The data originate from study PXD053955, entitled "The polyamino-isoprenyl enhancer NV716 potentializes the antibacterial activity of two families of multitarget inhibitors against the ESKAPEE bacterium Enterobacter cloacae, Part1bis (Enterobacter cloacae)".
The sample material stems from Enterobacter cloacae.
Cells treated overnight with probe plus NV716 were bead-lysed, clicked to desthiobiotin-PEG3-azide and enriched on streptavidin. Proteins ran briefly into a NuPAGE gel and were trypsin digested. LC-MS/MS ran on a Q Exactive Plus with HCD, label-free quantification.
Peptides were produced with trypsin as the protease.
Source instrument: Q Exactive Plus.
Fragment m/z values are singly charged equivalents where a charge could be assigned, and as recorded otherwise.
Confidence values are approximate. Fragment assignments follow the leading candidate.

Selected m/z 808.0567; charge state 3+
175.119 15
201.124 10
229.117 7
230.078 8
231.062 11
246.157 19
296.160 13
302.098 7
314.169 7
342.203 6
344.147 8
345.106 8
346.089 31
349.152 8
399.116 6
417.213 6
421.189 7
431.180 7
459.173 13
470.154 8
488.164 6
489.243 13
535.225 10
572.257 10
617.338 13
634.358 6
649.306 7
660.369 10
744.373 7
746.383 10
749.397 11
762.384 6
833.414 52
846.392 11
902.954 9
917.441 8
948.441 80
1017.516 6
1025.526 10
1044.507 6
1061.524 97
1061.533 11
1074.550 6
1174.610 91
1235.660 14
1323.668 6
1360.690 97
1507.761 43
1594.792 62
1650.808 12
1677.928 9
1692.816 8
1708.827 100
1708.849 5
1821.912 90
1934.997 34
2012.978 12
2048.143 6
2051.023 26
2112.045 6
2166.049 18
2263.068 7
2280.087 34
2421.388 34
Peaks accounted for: y1+ (175.119); y2+ (246.157); y4+ (489.243); y5+ (617.338); y6+ (746.383); y7+ (833.414); y7++ (417.213); y8+ (948.441); y9+ (1061.524); y10+ (1174.610); y11+ (1360.690); y12+ (1507.761); y13+ (1594.792); y14+ (1708.827); y15+ (1821.912); y16+ (1934.997); y17++ (1025.526); y19+ (2280.087); b5+ (488.164); y9-NH3+ (1044.507); y15-NH3++ (902.954); y19-NH3+ (2263.068); b5-H2O+ (470.154); internal DL-CO (201.124); internal DL (229.117); internal N[Deamidated]D (231.062); internal AN[Deamidated]D (302.098); internal DLL (342.203); internal DDL (344.147); internal N[Deamidated]DD (346.089); internal NSF (349.152); internal SFW (421.189); internal N[Deamidated]DDL (459.173)
Proposed peptide: AAN[Deamidated]DDLLNSFWLLDSEKNEAR - 95%
Intensity explained: 76% | From protein: Autonomous glycyl radical cofactor (grcA, A0A7H8UED2) | Location: 10-30 | Measured neutral mass: 2421.148 Da | Order taken from the database: N3-D4, N18-E19